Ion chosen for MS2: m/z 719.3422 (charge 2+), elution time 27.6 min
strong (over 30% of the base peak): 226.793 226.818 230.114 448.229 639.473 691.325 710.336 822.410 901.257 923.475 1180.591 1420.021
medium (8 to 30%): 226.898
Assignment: QEEQTNFISWR, good, 90%
Elemental formula: C63H92N18O21; Calculated monoisotopic mass: 1436.6684 Da; Mass error: +1.0 ppm; Cleavages seen: 4 of 10; Precursor neutral mass: 1436.670 Da; Order not fixed by the main ion series: Q1-E2, E3-Q4, N6-I8, S9-R11
Labelled peaks: y3 (448.229), y6 (822.410), y7 (923.475), y9 (1180.591), a2 (230.114), parent-H2O²⁺ (710.336)

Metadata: The biological source of the sample is Salmonella enterica subsp. enterica serovar Typhimurium str. SL1344. Recorded for this sample: strain: SL1344; material: membrane protein pull-down; genotype: deletion of PBP3SAL; medium: LB pH 4.6; time: mid-exponential phase; extract: NP-40 solubilised membrane proteins. The enzyme used for digestion was trypsin. Spectrometer: Orbitrap Exploris 240.